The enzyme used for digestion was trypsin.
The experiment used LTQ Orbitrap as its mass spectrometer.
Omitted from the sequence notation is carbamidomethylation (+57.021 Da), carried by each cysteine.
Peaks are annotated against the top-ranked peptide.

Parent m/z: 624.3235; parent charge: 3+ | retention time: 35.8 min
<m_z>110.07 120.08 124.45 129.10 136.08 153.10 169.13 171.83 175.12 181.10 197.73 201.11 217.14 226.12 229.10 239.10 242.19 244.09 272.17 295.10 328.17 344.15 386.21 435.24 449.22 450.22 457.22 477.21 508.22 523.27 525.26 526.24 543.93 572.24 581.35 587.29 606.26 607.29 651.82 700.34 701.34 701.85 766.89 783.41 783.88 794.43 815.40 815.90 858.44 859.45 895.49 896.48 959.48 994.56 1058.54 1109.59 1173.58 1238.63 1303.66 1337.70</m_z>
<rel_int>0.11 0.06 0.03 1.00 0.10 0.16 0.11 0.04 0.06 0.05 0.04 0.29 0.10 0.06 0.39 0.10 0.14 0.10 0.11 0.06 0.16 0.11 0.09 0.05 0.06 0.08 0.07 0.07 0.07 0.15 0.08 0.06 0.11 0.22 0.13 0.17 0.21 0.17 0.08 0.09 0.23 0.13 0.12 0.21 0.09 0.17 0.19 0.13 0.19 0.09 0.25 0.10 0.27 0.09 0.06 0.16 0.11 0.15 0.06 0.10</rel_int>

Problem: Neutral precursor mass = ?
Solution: 1869.949 Da = 3 × (m/z − 1.00728).

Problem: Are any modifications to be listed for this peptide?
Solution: Yes, this peptide has oxidation on M15.

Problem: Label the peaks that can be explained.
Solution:
| m/z | ion |
|---|---|
| 175.12 | y1 +R |
| 450.22 | y3 +QM(ox) |
| 700.34 | y5 +LH |
| 858.44 | y7 +GT |
| 959.48 | y8 +T |
| 1058.54 | y9 +V |
| 1173.58 | y10 +D |
| 587.29 | y10++ |
| 651.82 | y11++ +E |
| 701.34 | y12++ +V |
| 815.40 | y14++ +PM |
| 242.19 | b2 +LK |
| 783.41 | y6-H2O |
| 794.43 | y7-CH4SO |
| 994.56 | y9-CH4SO |
| 1238.63 | y11-CH4SO |
| 1337.70 | y12-CH4SO |
| 766.89 | b14-NH3++ |
| 328.17 | internal-PMV |
| 344.15 | internal-VED |
| 457.22 | internal-PMVE |
| 110.07 | imm. H |

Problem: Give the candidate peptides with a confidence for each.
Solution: LKPMVEDVTGTLHQM(ox)R
Confidence: 0.99

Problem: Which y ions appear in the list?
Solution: y1, y3, y5, y7, y8, y9, y10, y11, y12 and y14.

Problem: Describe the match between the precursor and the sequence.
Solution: The theoretical value, m/z 624.3220, yields a relative error of +2.4 ppm.

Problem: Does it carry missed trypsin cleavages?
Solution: No, none.